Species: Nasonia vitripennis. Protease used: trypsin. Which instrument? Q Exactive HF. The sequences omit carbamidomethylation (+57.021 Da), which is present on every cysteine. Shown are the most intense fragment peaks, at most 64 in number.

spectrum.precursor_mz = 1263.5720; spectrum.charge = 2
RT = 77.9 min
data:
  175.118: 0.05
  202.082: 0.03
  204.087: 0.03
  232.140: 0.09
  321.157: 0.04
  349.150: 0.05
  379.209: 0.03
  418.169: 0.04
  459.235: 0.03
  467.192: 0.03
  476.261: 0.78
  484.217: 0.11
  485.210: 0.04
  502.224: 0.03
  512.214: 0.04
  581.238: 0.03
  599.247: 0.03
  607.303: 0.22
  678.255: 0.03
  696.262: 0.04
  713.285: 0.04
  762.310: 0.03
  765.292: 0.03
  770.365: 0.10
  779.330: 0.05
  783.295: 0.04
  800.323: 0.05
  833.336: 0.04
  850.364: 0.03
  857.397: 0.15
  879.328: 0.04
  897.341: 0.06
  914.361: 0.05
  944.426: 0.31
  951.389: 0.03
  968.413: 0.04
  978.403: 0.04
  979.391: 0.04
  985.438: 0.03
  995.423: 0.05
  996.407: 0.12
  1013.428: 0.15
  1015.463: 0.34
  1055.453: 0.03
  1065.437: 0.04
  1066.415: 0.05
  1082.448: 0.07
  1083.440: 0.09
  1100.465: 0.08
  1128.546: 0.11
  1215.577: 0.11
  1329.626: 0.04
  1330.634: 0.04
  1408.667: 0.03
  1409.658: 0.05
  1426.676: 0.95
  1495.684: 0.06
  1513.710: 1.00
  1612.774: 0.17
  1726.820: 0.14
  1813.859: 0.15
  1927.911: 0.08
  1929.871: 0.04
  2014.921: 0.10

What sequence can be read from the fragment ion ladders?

Precursor (2+) at m/z 1263.5720: neutral mass 2525.129 Da.

Reading the y ions from the C-terminus, with water plus a proton (19.018) as the start:
y1 175.118: +156.100 = R
y2 232.140: +57.022 = G
y3 379.209: +147.069 = F
y4 476.261: +97.052 = P
y5 607.303: +131.042 = M
y6 770.365: +163.062 = Y
y7 857.397: +87.032 = S
y8 944.426: +87.029 = S
y9 1015.463: +71.037 = A
y10 1128.546: +113.083 = L/I
y11 1215.577: +87.031 = S
y12 1329.626: +114.049 = N
y13 1426.676: +97.050 = P
y14 1513.710: +87.034 = S
y15 1612.774: +99.064 = V
y16 1726.820: +114.046 = N
y17 1813.859: +87.039 = S
y18 1927.911: +114.052 = N
From the last y ion up to MH+: 598.23 = a gap of unknown composition

From the N-terminus, the b series, with one proton (1.007) as its origin:
b 349.150: +348.143 = a gap of unknown composition
b 512.214: +163.064 = Y
b 599.247: +87.033 = S
b 713.285: +114.038 = N
b 800.323: +87.038 = S
b 914.361: +114.038 = N
b 1013.428: +99.067 = V
b 1100.465: +87.037 = S

That gives [gap 348.143]YSNSNVSPNSLASSYMPFGR; these steps do not settle the rest. I and L are not distinguished.

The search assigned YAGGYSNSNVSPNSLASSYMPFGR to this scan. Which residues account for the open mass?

- YAGG: calculated 348.143, observed 348.143
The peptide's calculated mass is 2525.128 Da.

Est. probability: 99%
Assigned peaks:
175.118	y1+
232.140	y2+
379.209	y3+
476.261	y4+
607.303	y5+
770.365	y6+
857.397	y7+
944.426	y8+
1015.463	y9+
1128.546	y10+
1215.577	y11+
1329.626	y12+
1426.676	y13+
1513.710	y14+
1612.774	y15+
1726.820	y16+
1813.859	y17+
1927.911	y18+
2014.921	y19+
349.150	b4+
512.214	b5+
599.247	b6+
713.285	b7+
800.323	b8+
914.361	b9+
1013.428	b10+
1100.465	b11+
459.235	y4-NH3+
1408.667	y13-H2O+
1409.658	y13-NH3+
1495.684	y14-H2O+
581.238	b6-H2O+
696.262	b7-NH3+
783.295	b8-NH3+
897.341	b9-NH3+
995.423	b10-H2O+
996.407	b10-NH3+
1082.448	b11-H2O+
1083.440	b11-NH3+
321.157	a4+
484.217	a5+
985.438	a10+
202.082	internal SN
1330.634	y12+ M+1